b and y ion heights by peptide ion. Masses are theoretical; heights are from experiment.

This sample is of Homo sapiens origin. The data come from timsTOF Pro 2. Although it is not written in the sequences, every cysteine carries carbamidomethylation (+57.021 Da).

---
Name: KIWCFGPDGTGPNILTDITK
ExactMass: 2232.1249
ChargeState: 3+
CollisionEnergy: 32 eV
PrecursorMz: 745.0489
msms:
  242.186: 230  # b2
  248.160: 204  # y2
  361.245: 301  # y3
  368.186: 146  # b5^2
  396.697: 117  # b6^2
  402.247: 42  # y7^2
  428.266: 350  # b3
  459.269: 129  # y8^2
  476.271: 204  # y4
  502.737: 204  # b8^2
  507.795: 1000  # y9^2
  531.247: 136  # b9^2
  536.306: 379  # y10^2
  577.319: 631  # y5
  581.771: 236  # b10^2
  586.830: 291  # y11^2
  588.296: 191  # b4
  610.282: 320  # b11^2
  615.340: 78  # y12^2
  658.808: 107  # b12^2
  690.403: 706  # y6
  715.830: 217  # b13^2
  721.380: 243  # y14^2
  735.365: 337  # b5
  749.891: 262  # y15^2
  772.372: 159  # b14^2
  792.386: 188  # b6
  803.487: 369  # y7
  823.425: 71  # y16^2
  828.914: 65  # b15^2
  879.438: 71  # b16^2
  889.439: 94  # b7
  903.441: 71  # y17^2
  917.530: 178  # y8
  996.480: 120  # y18^2
  1004.466: 152  # b8
  1014.583: 337  # y9
  1061.487: 133  # b9
  1071.604: 298  # y10
  1162.535: 220  # b10
  1172.652: 107  # y11
  1219.556: 117  # b11
  1229.674: 184  # y12
  1316.609: 146  # b12
  1344.701: 159  # y13
  1430.652: 113  # b13

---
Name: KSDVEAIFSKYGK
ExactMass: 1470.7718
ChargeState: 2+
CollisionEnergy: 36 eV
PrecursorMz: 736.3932
msms:
  331.161: 127  # b3
  367.198: 658  # y3
  430.230: 380  # b4
  495.293: 557  # y4
  559.272: 177  # b5
  582.325: 633  # y5
  630.309: 329  # b6
  729.393: 620  # y6
  743.393: 418  # b7
  842.477: 519  # y7
  890.462: 253  # b8
  913.514: 190  # y8
  1042.557: 481  # y9
  1105.589: 1000  # b10
  1141.625: 253  # y10
  1325.674: 304  # b12
  1343.684: 607  # y12

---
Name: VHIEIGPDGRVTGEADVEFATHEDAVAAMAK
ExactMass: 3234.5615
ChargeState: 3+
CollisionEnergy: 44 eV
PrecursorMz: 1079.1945
msms:
  350.219: 902  # b3
  479.261: 659  # b4
  572.277: 683  # y11^2
  592.345: 244  # b5
  607.795: 268  # y12^2
  681.330: 610  # y13^2
  861.446: 244  # b8
  1042.499: 244  # y10
  1081.507: 585  # y21^2
  1143.546: 1000  # y11
  1288.107: 829  # b24^2

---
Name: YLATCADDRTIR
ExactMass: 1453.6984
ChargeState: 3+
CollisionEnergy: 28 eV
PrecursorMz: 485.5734
msms:
  273.180: 291  # y4^2
  277.155: 309  # b2
  330.693: 455  # y5^2
  389.251: 464  # y3
  503.740: 354  # y8^2
  545.352: 218  # y4
  554.264: 1000  # y9^2
  589.783: 609  # y10^2
  646.325: 600  # y11^2
  660.379: 373  # y5

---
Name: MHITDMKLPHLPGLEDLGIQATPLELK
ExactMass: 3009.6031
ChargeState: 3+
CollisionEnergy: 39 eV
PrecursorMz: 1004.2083
msms:
  269.107: 1000  # b2
  598.265: 641  # b5
  599.376: 359  # y5
  659.344: 590  # b11^2
  700.424: 359  # y6
  771.461: 397  # y7
  847.472: 846  # y16^2
  857.401: 500  # b7
  914.958: 551  # b16^2
  971.500: 577  # b17^2
  1000.011: 449  # b18^2
  1012.604: 282  # y9
  1021.070: 128  # y19^2
  1056.553: 295  # b19^2
  1069.625: 500  # y10
  1120.582: 282  # b20^2
  1206.624: 154  # b22^2
  1297.736: 154  # y12
  1315.217: 128  # y24^2
  1317.681: 128  # b11

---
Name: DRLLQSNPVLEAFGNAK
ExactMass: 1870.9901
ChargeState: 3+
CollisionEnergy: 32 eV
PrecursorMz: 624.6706
msms:
  272.135: 321  # b2
  313.685: 764  # b5^2
  357.201: 264  # b6^2
  385.219: 123  # b3
  389.214: 425  # y4
  414.222: 340  # b7^2
  498.303: 670  # b4
  512.283: 94  # b9^2
  523.287: 377  # y10^2
  536.283: 594  # y5
  580.309: 321  # y11^2
  607.320: 849  # y6
  626.362: 94  # b5
  713.394: 576  # b6
  736.362: 651  # y7
  800.938: 519  # y15^2
  827.437: 500  # b7
  849.446: 1000  # y8
  948.515: 340  # y9
  1023.558: 264  # b9
  1045.568: 94  # y10
  1136.642: 208  # b10
  1246.643: 274  # y12

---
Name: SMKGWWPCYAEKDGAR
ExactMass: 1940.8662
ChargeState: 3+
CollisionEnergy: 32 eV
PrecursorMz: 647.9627
msms:
  273.653: 972  # y5^2
  303.178: 255  # y3
  347.175: 104  # b3
  373.693: 104  # y7^2
  404.196: 208  # b4
  418.204: 274  # y4
  517.223: 274  # b8^2
  535.240: 358  # y9^2
  546.299: 226  # y5
  583.767: 1000  # y10^2
  590.276: 104  # b5
  675.342: 396  # y6
  676.806: 226  # y11^2
  746.379: 434  # y7
  776.355: 236  # b6
  798.357: 94  # y13^2
  862.404: 396  # y14^2
  909.442: 443  # y8
  1069.473: 321  # y9
  1166.526: 368  # y10

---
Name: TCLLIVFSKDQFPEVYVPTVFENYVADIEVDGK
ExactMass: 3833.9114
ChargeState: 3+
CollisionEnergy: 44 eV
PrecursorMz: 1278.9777
msms:
  375.170: 1000  # b3
  418.230: 284  # y4
  488.254: 162  # b4
  547.272: 365  # y5
  589.318: 567  # b10^2
  601.338: 135  # b5
  660.356: 771  # y6
  839.929: 946  # b14^2
  847.475: 581  # b7
  889.463: 365  # b15^2
  898.441: 946  # y16^2
  934.507: 689  # b8
  970.995: 743  # b16^2
  1020.529: 703  # b17^2
  1143.562: 176  # y20^2
  1169.114: 149  # b20^2
  1222.595: 338  # y11
  1242.648: 473  # b21^2
  1452.755: 541  # b12
  1495.256: 365  # b25^2
  1498.706: 324  # y13

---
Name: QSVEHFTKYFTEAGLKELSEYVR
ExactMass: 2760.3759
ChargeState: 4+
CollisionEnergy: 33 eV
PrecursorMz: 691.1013
msms:
  315.166: 314  # b3
  364.672: 357  # b6^2
  437.251: 143  # y3
  512.277: 786  # y8^2
  566.293: 428  # y4
  597.330: 686  # y10^2
  632.848: 200  # y11^2
  653.325: 872  # y5
  697.370: 386  # y12^2
  747.894: 1000  # y13^2
  766.409: 571  # y6
  784.873: 143  # b13^2
  813.383: 657  # b14^2
  821.428: 143  # y14^2
  869.925: 571  # b15^2
  895.452: 757  # y7
  1023.547: 557  # y8
  1193.652: 557  # y10

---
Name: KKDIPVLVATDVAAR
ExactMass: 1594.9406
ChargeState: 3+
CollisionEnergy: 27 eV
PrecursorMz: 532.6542
msms:
  246.156: 301  # y2
  257.197: 108  # b2
  317.193: 441  # y3
  341.218: 462  # b6^2
  352.190: 624  # y7^2
  372.224: 538  # b3
  397.760: 538  # b7^2
  416.262: 882  # y4
  447.295: 645  # b8^2
  485.308: 355  # b4
  531.289: 645  # y5
  582.361: 505  # b5
  632.336: 1000  # y6
  681.429: 441  # b6
  703.373: 764  # y7
  794.513: 323  # b7
  802.442: 333  # y8
  893.582: 215  # b8
  915.526: 516  # y9
  964.619: 634  # b9